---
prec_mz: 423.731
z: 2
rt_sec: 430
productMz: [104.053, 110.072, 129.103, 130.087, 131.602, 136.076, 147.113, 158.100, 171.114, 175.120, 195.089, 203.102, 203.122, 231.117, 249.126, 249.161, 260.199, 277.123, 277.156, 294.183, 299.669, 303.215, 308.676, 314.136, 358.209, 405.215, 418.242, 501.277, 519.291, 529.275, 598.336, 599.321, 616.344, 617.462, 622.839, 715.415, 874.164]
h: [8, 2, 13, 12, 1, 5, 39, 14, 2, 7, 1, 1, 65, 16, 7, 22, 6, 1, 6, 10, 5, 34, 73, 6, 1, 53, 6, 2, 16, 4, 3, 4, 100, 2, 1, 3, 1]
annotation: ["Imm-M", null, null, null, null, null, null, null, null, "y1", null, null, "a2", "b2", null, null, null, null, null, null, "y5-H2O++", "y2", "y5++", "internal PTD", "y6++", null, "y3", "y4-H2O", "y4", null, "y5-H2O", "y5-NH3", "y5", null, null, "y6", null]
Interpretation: MVPTDKR
Est. probability: 99%
Calculated monoisotopic mass: 845.4429 Da; Backbone bonds with an ion: 6 of 6; Species: Nitratidesulfovibrio vulgaris; Precursor neutral mass: 845.447 Da

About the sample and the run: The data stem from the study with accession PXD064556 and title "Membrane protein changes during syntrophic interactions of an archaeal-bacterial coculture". The study's record names Nitratidesulfovibrio vulgaris str. Hildenborough and Methanococcus maripaludis S2. Proteins were digested with trypsin. Fragmentation: HCD; instrument: Orbitrap Exploris 480.